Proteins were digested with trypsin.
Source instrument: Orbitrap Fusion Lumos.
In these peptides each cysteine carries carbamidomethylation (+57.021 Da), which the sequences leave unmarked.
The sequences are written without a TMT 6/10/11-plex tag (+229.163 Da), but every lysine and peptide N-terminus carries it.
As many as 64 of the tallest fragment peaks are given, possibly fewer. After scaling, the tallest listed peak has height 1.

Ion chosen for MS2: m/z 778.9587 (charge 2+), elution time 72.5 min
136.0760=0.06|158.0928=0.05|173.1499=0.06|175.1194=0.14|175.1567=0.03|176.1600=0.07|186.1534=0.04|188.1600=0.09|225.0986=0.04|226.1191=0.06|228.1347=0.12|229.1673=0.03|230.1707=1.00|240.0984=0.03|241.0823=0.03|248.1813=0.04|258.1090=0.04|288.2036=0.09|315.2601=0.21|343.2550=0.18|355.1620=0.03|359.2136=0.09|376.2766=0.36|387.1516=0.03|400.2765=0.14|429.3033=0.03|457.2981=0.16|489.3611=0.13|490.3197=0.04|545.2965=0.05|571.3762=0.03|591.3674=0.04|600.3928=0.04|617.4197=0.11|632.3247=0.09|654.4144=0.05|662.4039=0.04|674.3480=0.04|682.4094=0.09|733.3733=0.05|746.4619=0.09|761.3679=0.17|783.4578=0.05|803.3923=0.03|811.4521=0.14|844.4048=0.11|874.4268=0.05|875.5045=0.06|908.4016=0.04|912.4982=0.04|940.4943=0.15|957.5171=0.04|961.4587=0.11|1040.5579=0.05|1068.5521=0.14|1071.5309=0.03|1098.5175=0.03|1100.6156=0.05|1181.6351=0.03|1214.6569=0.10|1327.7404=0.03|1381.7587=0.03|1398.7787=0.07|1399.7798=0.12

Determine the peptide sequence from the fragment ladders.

A precursor at m/z 778.9587 with charge 2+ means a neutral mass of 1555.903 Da.

Take water plus a proton (19.018) as the start and read the y series from the C-terminus:
y1 376.2766: +357.2588 = K(+229.16)
y2 489.3611: +113.0845 = L/I
y3 617.4197: +128.0586 = Q
y4 746.4619: +129.0422 = E
y5 875.5045: +129.0426 = E
y7 1100.6156: +225.1111 = a gap that fits P + Q (order open)
y? 1214.6569: +114.0413 = a gap consistent with N, or G + G
From the last y ion to the whole peptide (MH+): 342.25 = L/I with the terminal +229.16

Reading from the N-terminal end, the b series starts at a proton (1.007):
b1 343.2550: +342.2477 = L/I with the terminal +229.16
b2 400.2765: +57.0215 = G
b3 457.2981: +57.0216 = G
b5 682.4094: +225.1113 = a gap that fits P + Q (order open)
b6 811.4521: +129.0427 = E
b7 940.4943: +129.0422 = E
b8 1068.5521: +128.0578 = Q
b9 1181.6351: +113.0830 = L/I
How far from the last b ion to MH+ minus water? 357.26 = K(+229.16)

Sequence with mass gaps: LGG(225.1113 Da)EEQLK. Read L as L or I.

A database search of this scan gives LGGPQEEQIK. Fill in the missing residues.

PQ weighs 225.111, for the gap of 225.1113.
Its calculated mass is 1555.898 Da, and the precursor gives 1555.903.

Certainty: 0.99
Peak labels: whole tag 230.1707, a_1 315.2601, b_1 343.2550, internal-PQE 355.1620, y_1 376.2766, internal-QEE 387.1516, b_2 400.2765, a_3 429.3033, b_3 457.2981, y_2 489.3611, y_3-NH3 600.3928, y_3 617.4197, a_5 654.4144, b_5 682.4094, y_4 746.4619, a_6 783.4578, b_6 811.4521, y_5 875.5045, a_7 912.4982, b_7 940.4943, a_8 1040.5579, b_8 1068.5521, y_7 1100.6156, b_9 1181.6351, y_9 1214.6569